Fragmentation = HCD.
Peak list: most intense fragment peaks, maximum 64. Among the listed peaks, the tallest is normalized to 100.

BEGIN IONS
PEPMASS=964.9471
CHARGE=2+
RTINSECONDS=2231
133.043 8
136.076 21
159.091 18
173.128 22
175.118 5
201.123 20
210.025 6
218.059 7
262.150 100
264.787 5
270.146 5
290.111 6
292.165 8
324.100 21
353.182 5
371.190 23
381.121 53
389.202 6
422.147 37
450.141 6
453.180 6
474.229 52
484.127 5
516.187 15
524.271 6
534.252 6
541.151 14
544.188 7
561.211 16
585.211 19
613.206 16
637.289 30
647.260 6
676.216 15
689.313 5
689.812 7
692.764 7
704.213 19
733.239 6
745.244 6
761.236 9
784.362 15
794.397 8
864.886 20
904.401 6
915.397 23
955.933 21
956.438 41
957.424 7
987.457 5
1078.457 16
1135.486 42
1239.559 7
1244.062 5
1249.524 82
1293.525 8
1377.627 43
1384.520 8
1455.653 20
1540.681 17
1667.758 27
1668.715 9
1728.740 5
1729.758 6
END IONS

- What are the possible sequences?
  SLSTYKNGYMFYPDSR (99%)

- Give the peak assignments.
  y1 = 175.118; y2 = 262.150; y4 = 474.229; y5 = 637.289; y6 = 784.362; y7 = 915.397; y8 = 1078.457; y9 = 1135.486; y10 = 1249.524; y11 = 1377.627; y11 2+ = 689.313; y12 = 1540.681; y14 2+ = 864.886; b2 = 201.123; b4 = 389.202; b7 = 794.397; b12 = 1455.653; b3-H2O = 270.146; b4-H2O = 371.190; b5-H2O = 534.252; a2 = 173.128; prec-H2O 2+ = 955.933; prec-NH3 2+ = 956.438; YK internal = 292.165; immonium Y = 136.076; y11 2+ isotope = 689.812

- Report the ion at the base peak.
  mz=262.150; ion=y2; description=the last 2 residues (SR), charge 1+

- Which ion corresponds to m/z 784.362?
  What appears at m/z 784.362 is y6, namely the last 6 residues (FYPDSR), charge 1+.

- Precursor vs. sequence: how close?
  Since the calculated m/z is 964.9460, the error works out to +1.1 ppm.